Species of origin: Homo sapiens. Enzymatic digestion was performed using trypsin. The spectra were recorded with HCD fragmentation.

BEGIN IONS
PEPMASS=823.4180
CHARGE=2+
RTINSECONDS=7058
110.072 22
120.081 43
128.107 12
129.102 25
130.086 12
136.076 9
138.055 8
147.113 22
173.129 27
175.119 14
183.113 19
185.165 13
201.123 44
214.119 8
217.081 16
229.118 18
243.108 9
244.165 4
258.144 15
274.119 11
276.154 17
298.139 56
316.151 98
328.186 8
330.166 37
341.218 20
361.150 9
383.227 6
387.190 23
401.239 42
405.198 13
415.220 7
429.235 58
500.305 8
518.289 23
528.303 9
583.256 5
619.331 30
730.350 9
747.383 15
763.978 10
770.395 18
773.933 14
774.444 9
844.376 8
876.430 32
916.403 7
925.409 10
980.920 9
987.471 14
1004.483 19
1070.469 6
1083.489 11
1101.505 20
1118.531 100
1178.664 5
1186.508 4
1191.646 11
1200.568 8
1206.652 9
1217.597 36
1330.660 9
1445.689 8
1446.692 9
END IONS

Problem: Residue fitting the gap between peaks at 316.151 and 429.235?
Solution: The residue mass of leucine or isoleucine (L/I) is 113.084, which matches the gap of 113.084.

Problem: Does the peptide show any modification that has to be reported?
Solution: Yes - deamidation on Q8.

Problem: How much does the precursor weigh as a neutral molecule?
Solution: 1644.821 Da, found by subtracting 1.00728 from the m/z and multiplying the difference by 2.

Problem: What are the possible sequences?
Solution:
#1 VTDLVNQQ(+0.98)QTLEEK | 0.95

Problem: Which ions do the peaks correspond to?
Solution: 1118.531 -> y9; 316.151 -> b3; 429.235 -> b4; 298.139 -> b3-H2O; 201.123 -> b2; 401.239 -> a4; 330.166 -> int(TDL); 1217.597 -> y10; 876.430 -> y7; 619.331 -> y5; 173.129 -> a2; 129.102 -> y1-H2O; 518.289 -> y4; 387.190 -> y3-H2O; 147.113 -> y1; 1101.505 -> y9-NH3; 1004.483 -> y8; 183.113 -> b2-H2O; 770.395 -> b7; 229.118 -> int(DL); 276.154 -> y2; 217.081 -> int(TD); 258.144 -> y2-H2O; 747.383 -> y6; 987.471 -> y8-NH3; 405.198 -> y3; 130.086 -> y1-NH3; 243.108 -> int(NQ); 528.303 -> b5; 214.119 -> int(VN); 500.305 -> a5; 1200.568 -> y10-NH3; 328.186 -> int(DLV)

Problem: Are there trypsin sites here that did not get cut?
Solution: No missed sites.

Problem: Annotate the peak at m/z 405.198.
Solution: m/z 405.198 is y3: the last 3 residues (EEK), charge 1+.